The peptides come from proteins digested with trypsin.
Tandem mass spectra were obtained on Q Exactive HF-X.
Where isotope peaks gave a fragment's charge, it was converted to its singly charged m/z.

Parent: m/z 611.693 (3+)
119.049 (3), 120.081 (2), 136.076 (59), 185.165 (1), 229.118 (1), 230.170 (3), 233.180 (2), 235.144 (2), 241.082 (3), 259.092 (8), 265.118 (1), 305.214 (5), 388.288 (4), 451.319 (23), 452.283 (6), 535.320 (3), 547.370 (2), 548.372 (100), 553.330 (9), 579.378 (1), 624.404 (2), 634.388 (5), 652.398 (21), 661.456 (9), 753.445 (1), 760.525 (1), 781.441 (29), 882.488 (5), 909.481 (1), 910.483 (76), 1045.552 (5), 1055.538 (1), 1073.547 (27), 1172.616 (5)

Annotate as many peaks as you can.
y1 +K[TMTpro] at 451.319; y2 +P at 548.372; y3 +L at 661.456; y4 +V at 760.525; b1 +[TMTpro]-F at 452.283; b2 +T at 553.330; b3 +V at 652.398; b4 +E at 781.441; b5 +E at 910.483; b6 +Y at 1073.547; b7 +V at 1172.616; b2-H2O at 535.320; b3-H2O at 634.388; b6-H2O at 1055.538; a3 at 624.404; a4 at 753.445; a5 at 882.488; a6 at 1045.552; VE internal at 229.118; EE-H2O internal at 241.082; EE internal at 259.092; Imm-F at 120.081; Imm-Y at 136.076; tag ion at 305.214

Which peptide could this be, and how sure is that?
  [TMTpro]-FTVEEYVLPK[TMTpro] | 99%

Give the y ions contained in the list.
y1, y2, y3 and y4.